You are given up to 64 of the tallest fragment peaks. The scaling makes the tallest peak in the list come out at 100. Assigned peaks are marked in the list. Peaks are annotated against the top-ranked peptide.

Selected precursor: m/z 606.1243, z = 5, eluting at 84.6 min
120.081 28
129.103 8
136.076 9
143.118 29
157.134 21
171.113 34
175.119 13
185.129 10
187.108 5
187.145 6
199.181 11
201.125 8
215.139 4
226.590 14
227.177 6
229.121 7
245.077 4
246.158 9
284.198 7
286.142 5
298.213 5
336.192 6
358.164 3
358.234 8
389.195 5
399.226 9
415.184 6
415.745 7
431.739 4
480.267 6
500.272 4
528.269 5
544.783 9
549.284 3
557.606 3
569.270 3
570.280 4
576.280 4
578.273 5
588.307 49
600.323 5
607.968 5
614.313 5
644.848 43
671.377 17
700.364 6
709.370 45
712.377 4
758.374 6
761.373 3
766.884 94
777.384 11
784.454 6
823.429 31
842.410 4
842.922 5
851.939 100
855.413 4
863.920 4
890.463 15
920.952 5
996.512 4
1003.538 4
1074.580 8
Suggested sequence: unknown

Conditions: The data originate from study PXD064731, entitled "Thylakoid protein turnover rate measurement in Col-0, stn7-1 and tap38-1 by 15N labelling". organism=Arabidopsis thaliana. Experimental condition: strain: Col-0; genotype: wild type; treatment: 15N metabolic labelling. Protease used: trypsin. Spectra were acquired by HCD fragmentation; the instrument was Orbitrap Exploris 240.